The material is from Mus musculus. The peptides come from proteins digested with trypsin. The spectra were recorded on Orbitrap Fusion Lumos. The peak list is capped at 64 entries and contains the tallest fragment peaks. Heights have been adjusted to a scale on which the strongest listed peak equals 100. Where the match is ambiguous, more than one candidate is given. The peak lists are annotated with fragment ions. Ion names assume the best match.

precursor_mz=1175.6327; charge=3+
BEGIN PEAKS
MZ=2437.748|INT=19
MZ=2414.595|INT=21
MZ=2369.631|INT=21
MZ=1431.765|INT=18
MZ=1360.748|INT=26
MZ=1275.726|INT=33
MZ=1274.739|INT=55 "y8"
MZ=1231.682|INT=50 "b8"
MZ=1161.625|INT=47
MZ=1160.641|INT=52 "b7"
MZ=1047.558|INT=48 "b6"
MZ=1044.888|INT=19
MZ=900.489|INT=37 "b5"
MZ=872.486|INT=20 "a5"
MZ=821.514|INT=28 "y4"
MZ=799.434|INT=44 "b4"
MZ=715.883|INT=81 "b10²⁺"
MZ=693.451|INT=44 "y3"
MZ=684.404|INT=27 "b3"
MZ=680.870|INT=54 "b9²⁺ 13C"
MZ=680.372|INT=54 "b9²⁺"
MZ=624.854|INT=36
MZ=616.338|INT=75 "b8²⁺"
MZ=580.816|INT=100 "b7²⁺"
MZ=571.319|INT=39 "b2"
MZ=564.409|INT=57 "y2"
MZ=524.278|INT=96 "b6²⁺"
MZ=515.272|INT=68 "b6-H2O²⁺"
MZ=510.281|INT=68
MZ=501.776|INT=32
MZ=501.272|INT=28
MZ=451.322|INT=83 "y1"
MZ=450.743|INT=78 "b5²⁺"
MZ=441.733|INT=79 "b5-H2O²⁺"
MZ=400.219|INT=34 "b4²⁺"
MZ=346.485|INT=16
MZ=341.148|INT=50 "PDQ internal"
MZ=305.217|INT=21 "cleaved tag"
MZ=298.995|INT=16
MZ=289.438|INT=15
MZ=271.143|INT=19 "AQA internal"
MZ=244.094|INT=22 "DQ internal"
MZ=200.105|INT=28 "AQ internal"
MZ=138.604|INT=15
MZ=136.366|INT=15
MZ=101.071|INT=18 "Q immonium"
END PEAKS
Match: [+304.2071]-HELDTFLAQAVSTQLYEPDQLQELK[+304.2071]
Certainty: 99%
Modifications: a TMTpro tag on the N-terminus and a TMTpro tag on K25
Calculated monoisotopic mass: 3523.8696 Da
Precursor error: +1.9 ppm
Cleavages seen: 14 of 24
Taxon: Mus musculus
Measured neutral mass: 3523.876 Da